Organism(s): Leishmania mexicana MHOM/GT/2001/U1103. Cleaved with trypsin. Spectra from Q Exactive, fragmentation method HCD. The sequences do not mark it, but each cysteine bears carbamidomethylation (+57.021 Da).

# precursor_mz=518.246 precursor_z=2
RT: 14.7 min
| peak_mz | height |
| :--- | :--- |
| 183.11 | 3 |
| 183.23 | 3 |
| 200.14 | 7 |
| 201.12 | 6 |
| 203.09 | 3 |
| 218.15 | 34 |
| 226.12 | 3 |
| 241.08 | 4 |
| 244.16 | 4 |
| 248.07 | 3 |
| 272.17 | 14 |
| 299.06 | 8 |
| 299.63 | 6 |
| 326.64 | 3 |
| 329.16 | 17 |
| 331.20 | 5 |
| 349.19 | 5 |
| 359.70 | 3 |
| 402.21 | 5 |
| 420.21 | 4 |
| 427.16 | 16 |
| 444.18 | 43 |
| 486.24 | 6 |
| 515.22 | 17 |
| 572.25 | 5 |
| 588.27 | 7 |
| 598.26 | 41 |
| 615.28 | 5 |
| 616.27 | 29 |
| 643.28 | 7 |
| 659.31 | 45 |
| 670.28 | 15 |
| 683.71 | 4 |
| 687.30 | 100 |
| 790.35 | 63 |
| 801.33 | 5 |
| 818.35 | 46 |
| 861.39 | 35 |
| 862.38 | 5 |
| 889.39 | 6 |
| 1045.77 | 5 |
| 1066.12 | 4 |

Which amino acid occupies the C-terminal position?
K, that is, lysine.

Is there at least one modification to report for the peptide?
No, there is none to report.

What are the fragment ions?
- 218.15: y2+
- 349.19: y3+
- 329.16: b3+
- 444.18: b4+
- 515.22: b5+
- 616.27: b6+
- 687.30: b7+
- 818.35: b8+
- 889.39: b9+
- 200.14: y2-H2O+
- 201.12: y2-NH3+
- 427.16: b4-NH3+
- 598.26: b6-H2O+
- 299.63: b6-H2O++
- 670.28: b7-NH3+
- 801.33: b8-NH3+
- 659.31: a7+
- 790.35: a8+
- 861.39: a9+
- 203.09: int(AM)

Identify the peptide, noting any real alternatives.
RGDDATAMAK (confidence 90%)

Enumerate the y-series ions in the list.
y2 and y3.

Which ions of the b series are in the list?
b3, b4, b5, b6, b7, b8 and b9.